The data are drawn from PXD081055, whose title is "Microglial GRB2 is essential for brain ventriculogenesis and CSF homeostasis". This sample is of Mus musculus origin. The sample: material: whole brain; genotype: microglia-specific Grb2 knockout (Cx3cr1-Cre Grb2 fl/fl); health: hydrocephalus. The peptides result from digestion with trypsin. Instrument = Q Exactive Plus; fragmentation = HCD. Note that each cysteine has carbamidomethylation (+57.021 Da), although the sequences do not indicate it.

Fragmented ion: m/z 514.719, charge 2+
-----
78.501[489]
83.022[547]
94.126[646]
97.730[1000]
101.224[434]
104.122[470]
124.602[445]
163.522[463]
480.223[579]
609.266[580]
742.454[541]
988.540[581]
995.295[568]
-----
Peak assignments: {"480.223": "y4", "609.266": "y5 +E"}
Assignment: GTSSSEM[Oxidation]SAR
Estimated probability: 60%